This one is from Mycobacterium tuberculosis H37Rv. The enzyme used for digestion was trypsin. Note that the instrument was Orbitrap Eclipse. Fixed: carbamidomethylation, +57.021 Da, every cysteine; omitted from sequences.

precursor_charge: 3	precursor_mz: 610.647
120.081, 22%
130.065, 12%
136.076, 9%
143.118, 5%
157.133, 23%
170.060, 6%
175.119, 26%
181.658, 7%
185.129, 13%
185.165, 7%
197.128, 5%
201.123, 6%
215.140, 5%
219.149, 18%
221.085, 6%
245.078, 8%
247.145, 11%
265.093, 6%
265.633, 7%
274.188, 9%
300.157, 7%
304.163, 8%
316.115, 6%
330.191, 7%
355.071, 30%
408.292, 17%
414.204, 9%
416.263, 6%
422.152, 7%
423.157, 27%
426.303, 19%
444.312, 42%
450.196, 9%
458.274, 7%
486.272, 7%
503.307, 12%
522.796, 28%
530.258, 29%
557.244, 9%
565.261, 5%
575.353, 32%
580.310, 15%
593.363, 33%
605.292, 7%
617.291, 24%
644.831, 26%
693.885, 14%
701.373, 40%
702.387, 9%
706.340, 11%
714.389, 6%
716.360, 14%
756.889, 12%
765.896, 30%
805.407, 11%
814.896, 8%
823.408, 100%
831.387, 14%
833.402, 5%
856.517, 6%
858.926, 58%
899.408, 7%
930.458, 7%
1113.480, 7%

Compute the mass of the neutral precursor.
1828.919 Da. Working: subtract the proton mass 1.00728 from the m/z, then multiply by 3.

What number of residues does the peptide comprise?
Residues: 16.

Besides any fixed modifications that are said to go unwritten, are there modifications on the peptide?
None.

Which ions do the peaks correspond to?
- 175.119: y1 +R
- 503.307: y4 +ATR
- 458.274: y8^2+
- 522.796: y9^2+ +E
- 580.310: y10^2+ +D
- 644.831: y11^2+ +E
- 701.373: y12^2+ +L
- 765.896: y13^2+ +E
- 823.408: y14^2+ +D
- 858.926: y15^2+ +A
- 185.129: b2 +LA
- 300.157: b3 +D
- 714.389: y6-NH3
- 756.889: y13-H2O^2+
- 814.896: y14-NH3^2+
- 157.133: a2
- 245.078: int(DE)
- 316.115: int(ADE)

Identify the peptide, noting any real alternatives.
LADELEDEALLDATRR [very strong, 99%]

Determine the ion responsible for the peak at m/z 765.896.
The peak at m/z 765.896 is assigned to y13^2+, which represents the last 13 residues (ELEDEALLDATRR), charge 2+.

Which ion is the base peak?
The ion observed at m/z 823.408 is y14^2+. It represents the last 14 residues (DELEDEALLDATRR), charge 2+.

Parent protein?
Antitoxin VapB33 (vapB33, O50456), residues 69 to 84.